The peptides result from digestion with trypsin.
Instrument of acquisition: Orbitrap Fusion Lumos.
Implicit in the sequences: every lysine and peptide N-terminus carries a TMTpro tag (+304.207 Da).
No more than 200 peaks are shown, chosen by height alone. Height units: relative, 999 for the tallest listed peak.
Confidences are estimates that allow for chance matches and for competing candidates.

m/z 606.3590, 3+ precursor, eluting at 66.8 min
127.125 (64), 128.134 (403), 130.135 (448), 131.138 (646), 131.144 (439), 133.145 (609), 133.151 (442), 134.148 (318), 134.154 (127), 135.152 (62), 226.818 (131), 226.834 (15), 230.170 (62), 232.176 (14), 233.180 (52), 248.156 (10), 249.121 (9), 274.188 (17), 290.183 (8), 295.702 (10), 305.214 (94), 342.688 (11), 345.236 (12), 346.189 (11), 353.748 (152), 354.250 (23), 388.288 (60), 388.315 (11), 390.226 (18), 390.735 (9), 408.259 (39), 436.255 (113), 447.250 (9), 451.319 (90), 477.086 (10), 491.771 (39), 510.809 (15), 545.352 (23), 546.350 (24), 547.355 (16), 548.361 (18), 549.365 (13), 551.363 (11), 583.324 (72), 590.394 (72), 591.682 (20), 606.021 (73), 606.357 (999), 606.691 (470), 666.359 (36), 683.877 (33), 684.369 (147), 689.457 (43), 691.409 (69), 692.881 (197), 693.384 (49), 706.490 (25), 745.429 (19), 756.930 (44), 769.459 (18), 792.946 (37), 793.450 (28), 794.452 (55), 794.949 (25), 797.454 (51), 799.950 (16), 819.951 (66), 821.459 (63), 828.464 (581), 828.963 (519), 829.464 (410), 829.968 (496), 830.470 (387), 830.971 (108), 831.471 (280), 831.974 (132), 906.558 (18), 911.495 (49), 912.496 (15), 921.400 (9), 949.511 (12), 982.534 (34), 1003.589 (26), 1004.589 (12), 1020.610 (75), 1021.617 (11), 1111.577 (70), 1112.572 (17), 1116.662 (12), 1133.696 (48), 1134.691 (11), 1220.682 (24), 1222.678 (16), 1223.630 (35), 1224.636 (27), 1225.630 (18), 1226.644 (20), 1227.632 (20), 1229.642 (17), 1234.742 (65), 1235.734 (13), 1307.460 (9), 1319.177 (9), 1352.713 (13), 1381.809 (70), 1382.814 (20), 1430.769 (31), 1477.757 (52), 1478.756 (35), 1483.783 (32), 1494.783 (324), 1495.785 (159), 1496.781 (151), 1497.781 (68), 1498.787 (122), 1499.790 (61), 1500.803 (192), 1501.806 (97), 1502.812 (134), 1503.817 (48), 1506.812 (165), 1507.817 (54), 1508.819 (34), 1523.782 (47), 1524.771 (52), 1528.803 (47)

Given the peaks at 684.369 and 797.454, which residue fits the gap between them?
The separation is 113.085, consistent with leucine or isoleucine (L/I) at residue mass 113.084.

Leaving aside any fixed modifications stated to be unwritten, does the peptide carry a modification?
No, none.

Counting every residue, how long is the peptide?
Residues: 10.

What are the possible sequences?
MFTINAEVRK
Confidence in the match: near certain

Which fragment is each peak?
  127.125 reporter
  128.134 reporter
  130.135 reporter
  131.138 reporter
  131.144 reporter
  133.145 reporter
  133.151 reporter
  134.148 reporter
  134.154 reporter
  135.152 reporter
  295.702 y2-NH3++
  305.214 cleaved tag
  345.236 y3-NH3++
  353.748 y3++
  354.250 y3++ iso1
  408.259 a1
  436.255 b1
  451.319 y1
  510.809 y6++
  583.324 b2
  590.394 y2-NH3
  606.357 p+++
  606.691 p+++ iso1
  666.359 b3-H2O
  683.877 b9++
  684.369 b3
  689.457 y3-NH3
  691.409 y9++
  706.490 y3
  769.459 a4
  797.454 b4
  911.495 b5
  912.496 b5 iso1
  982.534 b6
  1003.589 y6-NH3
  1004.589 y6-NH3 iso1
  1020.610 y6
  1021.617 y6 iso1
  1111.577 b7
  1112.572 b7 iso1
  1116.662 y7-NH3
  1133.696 y7
  1134.691 y7 iso1
  1234.742 y8
  1381.809 y9
  1382.814 y9 iso1

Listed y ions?
y1, y3, y6, y7, y8 and y9.

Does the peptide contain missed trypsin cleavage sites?
1 altogether: after R9.